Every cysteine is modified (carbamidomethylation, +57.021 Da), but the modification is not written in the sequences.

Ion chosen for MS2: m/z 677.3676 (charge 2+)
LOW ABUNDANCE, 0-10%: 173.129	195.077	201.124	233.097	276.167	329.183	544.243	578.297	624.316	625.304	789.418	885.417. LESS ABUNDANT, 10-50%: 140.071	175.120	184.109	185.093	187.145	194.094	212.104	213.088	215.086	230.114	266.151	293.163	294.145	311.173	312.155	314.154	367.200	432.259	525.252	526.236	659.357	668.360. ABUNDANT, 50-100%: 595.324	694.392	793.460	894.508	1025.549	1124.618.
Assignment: QTVMTVVYGVTR (confidence 99%)
Modified residues: none
Calculated mass: 1352.7122 Da
Bond coverage: 9 of 11
From protein: DNA-directed RNA polymerase, mitochondrial (POLRMT, O00411)
Position in protein: 992-1003
Precursor neutral mass: 1352.721 Da
Assignments: 694.392 -> y6, 894.508 -> y8, 1025.549 -> y9, 793.460 -> y7, 595.324 -> y5, 1124.618 -> y10, 212.104 -> b2-H2O, 432.259 -> y4, 311.173 -> b3-H2O, 175.120 -> y1, 230.114 -> b2, 668.360 -> p-H2O^2+, 215.086 -> internal MT-H2O, 312.155 -> b3-NH3, 213.088 -> b2-NH3, 544.243 -> b5-NH3, 173.129 -> internal TV-CO, 276.167 -> y2, 578.297 -> y5-NH3, 329.183 -> b3, 201.124 -> internal TV, 233.097 -> internal MT

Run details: Material from Homo sapiens was analysed. Protein cleavage by trypsin. The fragmentation method was HCD.